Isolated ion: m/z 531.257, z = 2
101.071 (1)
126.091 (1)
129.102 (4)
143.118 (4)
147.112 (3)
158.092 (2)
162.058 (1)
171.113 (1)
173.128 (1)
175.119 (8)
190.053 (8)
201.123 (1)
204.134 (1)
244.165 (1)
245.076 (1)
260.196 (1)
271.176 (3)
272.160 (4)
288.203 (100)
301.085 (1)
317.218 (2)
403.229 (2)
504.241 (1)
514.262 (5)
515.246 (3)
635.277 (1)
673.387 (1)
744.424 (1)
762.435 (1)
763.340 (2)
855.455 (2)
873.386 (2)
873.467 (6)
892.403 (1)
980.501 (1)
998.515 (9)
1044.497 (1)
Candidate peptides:
* AVQQMAEER [strong, 90%]
Formula: C42H72N14O16S | Explained intensity: 13% | Cleavages seen: 5 of 8 | Order taken from the database: A1-V2, A6-E8
Annotated peaks:
101.071  immonium Q
143.118  a2
158.092  y1-17
171.113  b2
175.119  y1
271.176  a3
504.241  y4
635.277  y5
763.340  y6
873.386  y7-18

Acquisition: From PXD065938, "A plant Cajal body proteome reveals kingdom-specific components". The biological source of the sample is Nicotiana benthamiana. Protein cleavage by trypsin. Multiply charged fragments may be listed at their singly charged m/z, since the data were charge-deconvoluted.